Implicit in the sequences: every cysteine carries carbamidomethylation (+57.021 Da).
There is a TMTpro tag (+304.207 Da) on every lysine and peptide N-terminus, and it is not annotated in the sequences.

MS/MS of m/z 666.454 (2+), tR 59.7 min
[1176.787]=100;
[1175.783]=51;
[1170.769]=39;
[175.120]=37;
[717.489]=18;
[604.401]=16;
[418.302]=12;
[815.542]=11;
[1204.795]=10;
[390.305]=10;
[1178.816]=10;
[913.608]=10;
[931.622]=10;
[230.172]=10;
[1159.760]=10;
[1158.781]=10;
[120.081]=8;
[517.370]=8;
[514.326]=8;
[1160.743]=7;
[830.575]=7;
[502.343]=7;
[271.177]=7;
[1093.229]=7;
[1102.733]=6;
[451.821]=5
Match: LVSLITLLR, 99%
Modifications: only the fixed ones; Elemental formula: C56[13C]7H115N13[15N]2O15; Theoretical neutral mass: 1330.8873 Da; From protein: Sorting nexin-14 (Snx14, Q8BHY8); Residues: 862-870; Organism: Mus musculus; Measured neutral mass: 1330.893 Da
Explained peaks: y1+ = 175.120, y2-NH3+ = 271.177, a1+ = 390.305, b1+ = 418.302, y4+ = 502.343, b2+ = 517.370, b3+ = 604.401, b4+ = 717.489, y7+ = 815.542, b5+ = 830.575, b6-H2O+ = 913.608, b6+ = 931.622

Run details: The sample was taken from Mus musculus. The sample: material: medial prefrontal cortex. Peptides were produced with trypsin as the protease. Acquisition was done on Orbitrap Fusion Lumos.